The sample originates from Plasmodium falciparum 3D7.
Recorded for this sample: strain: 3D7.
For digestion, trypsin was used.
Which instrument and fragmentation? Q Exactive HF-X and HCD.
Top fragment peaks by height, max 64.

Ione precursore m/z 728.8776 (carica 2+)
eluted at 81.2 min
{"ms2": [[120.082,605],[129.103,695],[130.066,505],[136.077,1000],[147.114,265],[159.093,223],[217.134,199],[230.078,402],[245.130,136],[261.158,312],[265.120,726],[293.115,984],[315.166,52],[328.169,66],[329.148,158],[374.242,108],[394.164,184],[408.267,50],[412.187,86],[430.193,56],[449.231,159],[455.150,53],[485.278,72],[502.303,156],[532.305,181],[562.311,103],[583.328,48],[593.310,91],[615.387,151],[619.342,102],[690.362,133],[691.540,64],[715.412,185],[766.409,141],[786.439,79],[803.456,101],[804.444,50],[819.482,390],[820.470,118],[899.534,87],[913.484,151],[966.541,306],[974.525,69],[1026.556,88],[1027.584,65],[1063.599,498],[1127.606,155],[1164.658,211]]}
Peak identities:
  120.082 Imm-F
  129.103 y1-H2O
  136.077 Imm-Y
  147.114 y1
  217.134 internal-PF-CO
  245.130 internal-PF
  261.158 y2
  265.120 a2
  293.115 b2
  374.242 y3
  394.164 b3
  485.278 y4-NH3
  502.303 y4
  532.305 y9^2
  562.311 internal-PFGFL
  615.387 y5
  690.362 internal-PFGFLQ
  819.482 y7
  966.541 y8
  1063.599 y9
  1164.658 y10
Best match: YETPFGFLQINK
Confidence: very high
Mods: none; Chemical formula: C70H101N15O19; Calculated mass: 1455.7398 Da; Bond coverage: 9 of 11; Species: Plasmodium falciparum; Observed mass: 1455.741 Da; Residues whose order the peaks leave open: Y1-E2, G6-F7